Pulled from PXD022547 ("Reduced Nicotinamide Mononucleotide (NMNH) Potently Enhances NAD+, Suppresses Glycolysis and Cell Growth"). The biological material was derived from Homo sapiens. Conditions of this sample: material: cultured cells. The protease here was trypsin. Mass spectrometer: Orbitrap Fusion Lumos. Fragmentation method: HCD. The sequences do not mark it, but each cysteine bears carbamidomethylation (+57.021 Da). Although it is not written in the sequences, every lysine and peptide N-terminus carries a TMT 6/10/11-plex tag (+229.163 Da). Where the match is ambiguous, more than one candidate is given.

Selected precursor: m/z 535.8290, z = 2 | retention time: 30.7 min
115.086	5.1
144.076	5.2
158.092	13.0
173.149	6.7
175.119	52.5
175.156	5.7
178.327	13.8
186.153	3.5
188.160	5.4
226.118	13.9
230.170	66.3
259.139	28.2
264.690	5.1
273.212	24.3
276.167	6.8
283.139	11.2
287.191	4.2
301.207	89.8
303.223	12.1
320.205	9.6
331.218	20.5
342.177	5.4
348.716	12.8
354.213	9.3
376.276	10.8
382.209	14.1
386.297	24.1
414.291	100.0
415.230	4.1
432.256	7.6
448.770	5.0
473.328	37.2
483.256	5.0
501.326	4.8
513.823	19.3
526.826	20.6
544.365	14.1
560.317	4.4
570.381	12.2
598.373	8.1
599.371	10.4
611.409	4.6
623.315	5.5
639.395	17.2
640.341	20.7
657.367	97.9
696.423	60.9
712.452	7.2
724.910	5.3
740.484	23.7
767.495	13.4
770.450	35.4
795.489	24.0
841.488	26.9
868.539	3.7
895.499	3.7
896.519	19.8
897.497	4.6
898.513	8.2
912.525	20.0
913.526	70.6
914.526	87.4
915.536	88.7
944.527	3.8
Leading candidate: AIPQGVTR (high)
PTMs: only the fixed ones
Elemental formula: C44[13C]4H84N13[15N]O13
Monoisotopic mass: 1069.6447 Da
Intensity explained: 53%
Cleavages seen: 7 of 7
From protein: La-related protein 4 (LARP4, Q71RC2)
Residues: 703-710
Organism: Homo sapiens
Matched peaks:
115.086	5.1 (none)
144.076	5.2 (none)
158.092	13.0 (y1-NH3)
173.149	6.7 (none)
175.119	52.5 (y1)
175.156	5.7 (none)
178.327	13.8 (none)
186.153	3.5 (none)
188.160	5.4 (none)
226.118	13.9 (PQ internal)
230.170	66.3 (whole tag)
259.139	28.2 (y2-NH3)
264.690	5.1 (none)
273.212	24.3 (a1)
276.167	6.8 (y2)
283.139	11.2 (PQG internal)
287.191	4.2 (none)
301.207	89.8 (b1)
303.223	12.1 (none)
320.205	9.6 (none)
331.218	20.5 (none)
342.177	5.4 (none)
348.716	12.8 (none)
354.213	9.3 (none)
376.276	10.8 (none)
382.209	14.1 (PQGV internal)
386.297	24.1 (a2)
414.291	100.0 (b2)
415.230	4.1 (y4-NH3)
432.256	7.6 (y4)
448.770	5.0 (none)
473.328	37.2 (none)
483.256	5.0 (PQGVT internal)
501.326	4.8 (none)
513.823	19.3 (none)
526.826	20.6 (prec-H2O 2+)
544.365	14.1 (none)
560.317	4.4 (y5)
570.381	12.2 (none)
598.373	8.1 (none)
599.371	10.4 (none)
611.409	4.6 (none)
623.315	5.5 (none)
639.395	17.2 (none)
640.341	20.7 (y6-NH3)
657.367	97.9 (y6)
696.423	60.9 (b5)
712.452	7.2 (none)
724.910	5.3 (none)
740.484	23.7 (none)
767.495	13.4 (a6)
770.450	35.4 (y7)
795.489	24.0 (b6)
841.488	26.9 (none)
868.539	3.7 (none)
895.499	3.7 (none)
896.519	19.8 (none)
897.497	4.6 (none)
898.513	8.2 (none)
912.525	20.0 (none)
913.526	70.6 (none)
914.526	87.4 (none)
915.536	88.7 (none)
944.527	3.8 (none)